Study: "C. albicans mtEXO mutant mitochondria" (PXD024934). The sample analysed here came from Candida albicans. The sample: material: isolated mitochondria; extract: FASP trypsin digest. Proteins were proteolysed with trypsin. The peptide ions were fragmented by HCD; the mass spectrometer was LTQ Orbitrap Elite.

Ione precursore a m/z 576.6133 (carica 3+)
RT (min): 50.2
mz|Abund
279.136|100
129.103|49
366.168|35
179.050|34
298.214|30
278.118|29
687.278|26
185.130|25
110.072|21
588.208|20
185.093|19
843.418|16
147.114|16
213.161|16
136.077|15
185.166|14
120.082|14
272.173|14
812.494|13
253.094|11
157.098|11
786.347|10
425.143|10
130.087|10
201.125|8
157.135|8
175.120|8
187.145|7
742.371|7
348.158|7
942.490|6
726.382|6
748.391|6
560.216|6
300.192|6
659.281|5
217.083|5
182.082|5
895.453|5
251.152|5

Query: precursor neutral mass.
M = (m/z − 1.00728) × 3 = 1726.818 Da.

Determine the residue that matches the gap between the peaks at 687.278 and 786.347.
Taking the difference yields 99.069, in agreement with valine (V), residue mass 99.068.

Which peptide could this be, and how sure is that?
DHGDYVVVTNC[Carbamidomethyl]AHLK
Conf.: firm
Other contenders: none found

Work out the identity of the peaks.
110.072: immonium H | 129.103: y1-18 | 130.087: y1-17 | 136.077: immonium Y | 147.114: y1 | 253.094: b2 | 298.214: int. VVV | 300.192: int. VVT | 425.143: b4 | 560.216: a5 | 588.208: b5 | 659.281: a6 | 687.278: b6 | 742.371: y6 | 786.347: b7 | 843.418: y7 | 942.490: y8

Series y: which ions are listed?
y1, y6, y7 and y8.

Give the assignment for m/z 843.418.
The peak at m/z 843.418 comes from y7, that is, the last 7 residues (TNCAHLK), charge 1+.

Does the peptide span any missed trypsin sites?
Missed cleavages: none.